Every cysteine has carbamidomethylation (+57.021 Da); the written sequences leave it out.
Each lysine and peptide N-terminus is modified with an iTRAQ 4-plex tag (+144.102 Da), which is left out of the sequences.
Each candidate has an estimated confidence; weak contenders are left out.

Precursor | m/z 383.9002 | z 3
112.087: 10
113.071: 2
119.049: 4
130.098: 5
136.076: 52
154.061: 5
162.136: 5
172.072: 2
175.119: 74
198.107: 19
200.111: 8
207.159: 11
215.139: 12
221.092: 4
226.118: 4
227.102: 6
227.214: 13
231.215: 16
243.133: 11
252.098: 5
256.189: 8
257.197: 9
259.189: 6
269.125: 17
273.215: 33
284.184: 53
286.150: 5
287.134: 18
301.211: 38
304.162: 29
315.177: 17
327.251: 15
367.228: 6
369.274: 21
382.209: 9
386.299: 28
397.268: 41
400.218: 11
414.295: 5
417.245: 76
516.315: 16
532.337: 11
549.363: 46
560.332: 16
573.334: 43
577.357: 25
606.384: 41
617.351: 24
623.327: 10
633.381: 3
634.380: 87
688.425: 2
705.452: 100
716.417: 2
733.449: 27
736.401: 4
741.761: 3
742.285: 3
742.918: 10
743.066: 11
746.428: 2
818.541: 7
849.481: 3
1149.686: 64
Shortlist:
- RIYGVLER, 0.99
Chemical formula: C49[13C]3H88N15[15N]O13 | Share of listed intensity explained: 75% | Bonds covered: 7 of 7 | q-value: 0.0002 | Measured neutral mass: 1148.679 Da | Residues whose order the peaks leave open: none
Explained peaks:
112.087 → immonium R-NH3
136.076 → immonium Y
175.119 → y1
215.139 → int(LE-CO)
221.092 → int(YG)
243.133 → int(LE)
273.215 → a1
286.150 → y2-H2O
287.134 → y2-NH3
301.211 → b1
304.162 → y2
367.228 → b5++
386.299 → a2
397.268 → b2-NH3
400.218 → y3-NH3
414.295 → b2
417.245 → y3
516.315 → y4
549.363 → a3
560.332 → b3-NH3
573.334 → y5
577.357 → b3
606.384 → a4
617.351 → b4-NH3
634.380 → b4
705.452 → a5
716.417 → b5-NH3
733.449 → b5
736.401 → y6
849.481 → y7
1149.686 → precursor

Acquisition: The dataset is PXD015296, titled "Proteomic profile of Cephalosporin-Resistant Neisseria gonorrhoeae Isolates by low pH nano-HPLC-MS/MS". The sample originates from Neisseria gonorrhoeae. Experimental condition: material: cells; medium: GC agar; time: 20 h growth; extract: whole-cell lysate, tryptic peptides; itraq channels: reference strain ATCC 49226 (114) and three cephalosporin-resistant clinical isolates (115, 116, 117). Digestion protease: trypsin. Data acquired on Q Exactive.